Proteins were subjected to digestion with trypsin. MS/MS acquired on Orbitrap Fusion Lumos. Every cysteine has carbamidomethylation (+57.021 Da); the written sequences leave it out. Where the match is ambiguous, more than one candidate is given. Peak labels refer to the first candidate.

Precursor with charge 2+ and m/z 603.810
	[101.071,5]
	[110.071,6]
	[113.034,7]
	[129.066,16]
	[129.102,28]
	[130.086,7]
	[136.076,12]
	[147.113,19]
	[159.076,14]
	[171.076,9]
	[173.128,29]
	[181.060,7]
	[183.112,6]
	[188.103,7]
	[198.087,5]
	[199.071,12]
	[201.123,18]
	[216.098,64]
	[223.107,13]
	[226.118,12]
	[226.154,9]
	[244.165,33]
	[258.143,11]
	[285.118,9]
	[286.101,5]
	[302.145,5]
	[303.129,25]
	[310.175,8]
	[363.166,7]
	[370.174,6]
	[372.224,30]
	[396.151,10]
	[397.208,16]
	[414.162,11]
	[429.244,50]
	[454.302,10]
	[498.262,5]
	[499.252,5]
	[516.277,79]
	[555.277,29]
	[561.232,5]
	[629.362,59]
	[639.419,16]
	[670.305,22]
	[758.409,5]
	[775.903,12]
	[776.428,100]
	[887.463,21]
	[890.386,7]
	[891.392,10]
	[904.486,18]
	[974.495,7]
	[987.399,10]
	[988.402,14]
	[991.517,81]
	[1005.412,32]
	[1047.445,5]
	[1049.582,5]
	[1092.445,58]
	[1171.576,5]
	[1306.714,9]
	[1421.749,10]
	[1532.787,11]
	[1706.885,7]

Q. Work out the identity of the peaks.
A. y(1) at 147.11, y(3) at 372.22, y(4) at 429.24, y(5) at 516.28, y(6) at 629.36, y(7) at 776.43, y(8) at 904.49, y(9) at 991.52, b(2) at 216.10, b(3) at 303.13, y(1)-H2O at 129.10, y(1)-NH3 at 130.09, y(2)-NH3 at 258.14, y(5)-H2O at 498.26, y(5)-NH3 at 499.25, y(8)-NH3 at 887.46, y(9)-NH3 at 974.50, b(2)-H2O at 198.09, b(2)-NH3 at 199.07, b(3)-H2O at 285.12, b(3)-NH3 at 286.10, b(4)-NH3 at 414.16, b(5)-NH3 at 561.23, a(2) at 188.10, LS-CO internal at 173.13, LS-H2O internal at 183.11, LS internal at 201.12, PQ internal at 226.12, SQF internal at 363.17, SGPQ internal at 370.17, Q immonium at 101.07

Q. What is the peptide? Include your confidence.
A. TNSQFLSGPQK
Confidence: very high